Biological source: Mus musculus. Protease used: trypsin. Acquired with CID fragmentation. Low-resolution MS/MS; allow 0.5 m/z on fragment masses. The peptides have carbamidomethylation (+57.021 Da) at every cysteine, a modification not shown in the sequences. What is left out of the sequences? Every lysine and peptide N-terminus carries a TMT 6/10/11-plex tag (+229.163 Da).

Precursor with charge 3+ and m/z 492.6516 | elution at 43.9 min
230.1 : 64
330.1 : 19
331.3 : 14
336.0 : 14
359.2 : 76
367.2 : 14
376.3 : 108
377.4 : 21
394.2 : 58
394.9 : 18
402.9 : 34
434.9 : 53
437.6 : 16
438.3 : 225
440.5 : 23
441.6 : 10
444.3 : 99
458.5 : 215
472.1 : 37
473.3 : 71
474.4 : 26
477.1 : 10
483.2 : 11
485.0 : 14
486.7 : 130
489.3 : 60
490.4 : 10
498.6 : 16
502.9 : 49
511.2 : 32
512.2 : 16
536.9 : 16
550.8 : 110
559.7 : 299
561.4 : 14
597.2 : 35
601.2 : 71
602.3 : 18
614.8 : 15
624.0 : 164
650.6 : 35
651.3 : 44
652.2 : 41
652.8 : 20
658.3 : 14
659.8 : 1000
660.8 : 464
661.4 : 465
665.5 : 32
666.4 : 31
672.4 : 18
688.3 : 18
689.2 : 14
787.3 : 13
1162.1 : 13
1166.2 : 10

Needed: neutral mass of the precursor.
1474.933 Da, the result of (m/z minus 1.00728) times 3.

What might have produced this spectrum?
ELEAAKK (high)

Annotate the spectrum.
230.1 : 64 ?
330.1 : 19 ?
331.3 : 14 ?
336.0 : 14 ?
359.2 : 76 ?
367.2 : 14 ?
376.3 : 108 y1
377.4 : 21 y1 13C
394.2 : 58 ?
394.9 : 18 ?
402.9 : 34 y3^2
434.9 : 53 ?
437.6 : 16 ?
438.3 : 225 y4^2
440.5 : 23 ?
441.6 : 10 ?
444.3 : 99 a2
458.5 : 215 ?
472.1 : 37 b2
473.3 : 71 ?
474.4 : 26 ?
477.1 : 10 ?
483.2 : 11 ?
485.0 : 14 ?
486.7 : 130 precursor-18^3
489.3 : 60 ?
490.4 : 10 ?
498.6 : 16 ?
502.9 : 49 y5^2
511.2 : 32 ?
512.2 : 16 ?
536.9 : 16 ?
550.8 : 110 b6^2
559.7 : 299 y6^2
561.4 : 14 ?
597.2 : 35 ?
601.2 : 71 b3
602.3 : 18 b3 13C
614.8 : 15 ?
624.0 : 164 ?
650.6 : 35 ?
651.3 : 44 ?
652.2 : 41 ?
652.8 : 20 ?
658.3 : 14 ?
659.8 : 1000 ?
660.8 : 464 ?
661.4 : 465 ?
665.5 : 32 ?
666.4 : 31 ?
672.4 : 18 ?
688.3 : 18 ?
689.2 : 14 ?
787.3 : 13 ?
1162.1 : 13 ?
1166.2 : 10 ?

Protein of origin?
Protein kinase C and casein kinase substrate in neurons protein 1 (Pacsin1, Q61644), residues 149 to 155 (not unique: other genes encoding it, 1).

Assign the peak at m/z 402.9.
The signal at m/z 402.9 is annotated y3^2: the last 3 residues (AKK), charge 2+.

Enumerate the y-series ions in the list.
y1, y3, y4, y5 and y6.